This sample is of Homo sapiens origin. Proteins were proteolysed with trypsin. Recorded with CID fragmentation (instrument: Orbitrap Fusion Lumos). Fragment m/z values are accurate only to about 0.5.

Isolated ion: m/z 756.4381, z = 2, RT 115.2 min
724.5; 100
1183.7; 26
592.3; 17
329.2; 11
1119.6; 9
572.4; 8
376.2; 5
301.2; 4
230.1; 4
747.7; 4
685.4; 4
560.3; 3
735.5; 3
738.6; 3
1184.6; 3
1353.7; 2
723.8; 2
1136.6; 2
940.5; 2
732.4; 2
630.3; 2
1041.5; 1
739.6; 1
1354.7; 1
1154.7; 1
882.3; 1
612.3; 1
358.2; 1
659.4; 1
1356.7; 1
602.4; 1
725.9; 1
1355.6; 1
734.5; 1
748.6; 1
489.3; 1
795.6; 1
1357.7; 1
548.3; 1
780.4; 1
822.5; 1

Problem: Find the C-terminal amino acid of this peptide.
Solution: Residue: lysine (K).

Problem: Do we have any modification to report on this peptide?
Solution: Yes, it has a TMT 6/10/11-plex tag on the N-terminus, oxidation on M5 and a TMT 6/10/11-plex tag on K9.

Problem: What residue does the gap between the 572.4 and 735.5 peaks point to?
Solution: They sit 163.1 apart, and that matches tyrosine (Y) (residue mass 163.1).

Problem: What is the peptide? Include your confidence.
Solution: (+229.16)-VPGFM(+15.99)YPVK(+229.16), almost certain, 99%

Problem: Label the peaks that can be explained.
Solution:
a1	301.2
b1	329.2
y1	376.2
y3	572.4
y8^2+	592.3
y4	735.5
prec-18^2+	747.7
b6	940.5
b8-17	1119.6
b8	1136.6
y8	1183.7
y8 iso1	1184.6

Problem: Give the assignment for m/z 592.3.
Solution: Ion y8^2+ is the peak at m/z 592.3: the last 8 residues (PGFMYPVK), charge 2+.